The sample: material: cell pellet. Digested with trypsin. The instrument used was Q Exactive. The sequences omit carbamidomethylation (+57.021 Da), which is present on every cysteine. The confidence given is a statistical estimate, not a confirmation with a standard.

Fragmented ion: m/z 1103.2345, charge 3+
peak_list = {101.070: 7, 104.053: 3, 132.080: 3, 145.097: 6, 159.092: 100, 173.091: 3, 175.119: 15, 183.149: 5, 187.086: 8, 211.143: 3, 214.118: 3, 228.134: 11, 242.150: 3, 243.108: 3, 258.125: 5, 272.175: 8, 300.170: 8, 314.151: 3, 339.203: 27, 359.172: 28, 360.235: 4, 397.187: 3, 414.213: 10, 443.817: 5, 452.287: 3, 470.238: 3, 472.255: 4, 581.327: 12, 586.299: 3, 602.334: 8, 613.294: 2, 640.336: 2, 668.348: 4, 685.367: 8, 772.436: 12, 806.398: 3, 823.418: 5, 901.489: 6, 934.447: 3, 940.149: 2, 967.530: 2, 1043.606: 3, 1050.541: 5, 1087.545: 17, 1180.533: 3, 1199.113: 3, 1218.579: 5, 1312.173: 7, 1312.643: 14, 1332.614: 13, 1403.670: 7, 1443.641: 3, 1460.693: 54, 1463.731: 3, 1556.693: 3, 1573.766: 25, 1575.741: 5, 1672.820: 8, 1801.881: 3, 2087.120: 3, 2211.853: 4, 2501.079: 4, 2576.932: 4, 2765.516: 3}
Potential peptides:
  TAWLNVPLQLENQQVIGANMGEEGINQGKR: 99%
Mods: none
Elemental formula: C142H231N43O46S
Calculated mass: 3306.6779 Da
Mass error: +1.1 ppm
Source protein: Protein translocase subunit SecD (secD, A0A0B7H0V4)
Protein positions: 388-417
Observed mass: 3306.682 Da
Order not fixed by the main ion series: T1-A2, P7-Q14, G21-E22, G24-I25, N26-Q27, G28-K29
Matched peaks:
- y1, 175.119
- y3, 360.235
- y5, 602.334
- y7, 772.436
- y8, 901.489
- y10, 1087.545
- y11, 1218.579
- y12, 1332.614
- y13, 1403.670
- y14, 1460.693
- y15, 1573.766
- y16, 1672.820
- y24(2+), 1312.173
- b2, 173.091
- b3, 359.172
- b4, 472.255
- b5, 586.299
- b6, 685.367
- y14-NH3, 1443.641
- b6-NH3, 668.348
- a2, 145.097
- int PL-CO, 183.149
- int PL, 211.143
- int NV, 214.118
- int LN, 228.134
- int LQ, 242.150
- int NQ, 243.108
- int AW, 258.125
- int WL-CO, 272.175
- int WL, 300.170
- int PLQ, 339.203
- int WLN, 414.213
- int PLQL, 452.287
- int NQQV, 470.238
- int PLQLE, 581.327
- immonium Q, 101.070
- immonium M, 104.053
- immonium W, 159.092